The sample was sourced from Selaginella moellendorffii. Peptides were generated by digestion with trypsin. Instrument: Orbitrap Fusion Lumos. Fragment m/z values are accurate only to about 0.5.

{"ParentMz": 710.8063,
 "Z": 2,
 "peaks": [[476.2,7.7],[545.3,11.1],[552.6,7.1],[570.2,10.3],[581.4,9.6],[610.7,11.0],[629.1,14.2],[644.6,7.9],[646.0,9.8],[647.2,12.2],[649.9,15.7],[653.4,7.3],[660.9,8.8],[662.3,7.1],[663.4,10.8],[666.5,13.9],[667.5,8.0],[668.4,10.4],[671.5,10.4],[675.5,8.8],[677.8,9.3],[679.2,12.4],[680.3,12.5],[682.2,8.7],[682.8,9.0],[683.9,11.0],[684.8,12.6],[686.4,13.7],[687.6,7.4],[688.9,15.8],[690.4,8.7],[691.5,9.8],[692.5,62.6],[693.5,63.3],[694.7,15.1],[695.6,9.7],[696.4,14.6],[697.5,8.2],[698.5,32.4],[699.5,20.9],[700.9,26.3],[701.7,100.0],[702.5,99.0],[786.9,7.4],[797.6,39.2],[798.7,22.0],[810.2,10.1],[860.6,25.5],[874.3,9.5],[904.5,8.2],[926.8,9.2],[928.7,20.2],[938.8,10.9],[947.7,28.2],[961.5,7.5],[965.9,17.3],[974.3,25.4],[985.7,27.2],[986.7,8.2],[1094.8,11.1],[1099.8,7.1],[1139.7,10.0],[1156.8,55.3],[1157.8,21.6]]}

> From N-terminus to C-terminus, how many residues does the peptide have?
Residues: 13.

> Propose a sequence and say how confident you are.
YTGNGMSEEAAYK
Est. probability: 99%
Alternative assignments: -

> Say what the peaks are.
y5 at 581.4 | y7 at 797.6 | y8 at 928.7 | y9 at 985.7 | y10 at 1099.8 | y11 at 1156.8 | y11-NH3 at 1139.7 | b5-NH3 at 476.2 | b7-H2O or y6-NH3 at 693.5 | prec-H2O(2+) at 701.7 | y7 iso1 at 798.7 | y9 iso1 at 986.7 | y11 iso1 at 1157.8

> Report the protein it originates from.
Ketol-acid reductoisomerase, chloroplastic (SELMODRAFT_157966, D8SSR5), residues 261 to 273.

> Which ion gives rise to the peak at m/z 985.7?
The peak at m/z 985.7 is assigned to y9, which represents the last 9 residues (GMSEEAAYK), charge 1+.